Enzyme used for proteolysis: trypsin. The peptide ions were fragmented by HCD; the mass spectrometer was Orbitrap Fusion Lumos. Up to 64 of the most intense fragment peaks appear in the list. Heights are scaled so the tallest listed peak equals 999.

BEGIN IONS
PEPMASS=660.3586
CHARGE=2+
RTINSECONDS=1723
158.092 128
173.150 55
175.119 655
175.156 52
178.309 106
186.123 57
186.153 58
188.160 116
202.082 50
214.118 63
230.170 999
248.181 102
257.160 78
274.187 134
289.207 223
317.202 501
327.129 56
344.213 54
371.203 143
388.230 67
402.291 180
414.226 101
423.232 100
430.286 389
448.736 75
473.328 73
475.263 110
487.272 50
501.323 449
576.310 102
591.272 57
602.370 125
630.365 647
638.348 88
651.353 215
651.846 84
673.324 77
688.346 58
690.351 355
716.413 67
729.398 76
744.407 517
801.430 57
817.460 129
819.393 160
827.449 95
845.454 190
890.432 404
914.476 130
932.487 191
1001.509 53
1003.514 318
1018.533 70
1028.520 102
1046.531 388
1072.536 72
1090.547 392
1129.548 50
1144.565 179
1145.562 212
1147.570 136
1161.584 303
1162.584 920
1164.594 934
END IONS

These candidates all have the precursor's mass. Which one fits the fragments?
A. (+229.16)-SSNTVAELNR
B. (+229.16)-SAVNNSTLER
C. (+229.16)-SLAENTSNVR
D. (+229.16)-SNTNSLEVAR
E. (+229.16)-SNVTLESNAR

Candidate C, (+229.16)-SLAENTSNVR. b and y ions matched: 3 for A, 4 for B, 17 for C, 3 for D and 3 for E.

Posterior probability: 0.99
What each peak is: 158.092: y1-NH3, 175.119: y1, 186.123: int(NV-CO), 202.082: int(SN), 214.118: int(NV), 230.170: whole tag, 257.160: y2-NH3, 274.187: y2, 289.207: a1, 317.202: b1, 371.203: y3-NH3, 388.230: y3, 402.291: a2, 430.286: b2, 473.328: a3, 475.263: y4, 501.323: b3, 576.310: y5, 602.370: a4, 630.365: b4, 651.353: parent-H2O^2, 651.846: parent-NH3^2, 673.324: y6-NH3, 690.351: y6, 716.413: a5, 744.407: b5, 817.460: a6, 819.393: y7, 827.449: b6-H2O, 845.454: b6, 890.432: y8, 914.476: b7-H2O, 932.487: b7, 1003.514: y9, 1018.533: a8, 1028.520: b8-H2O, 1046.531: b8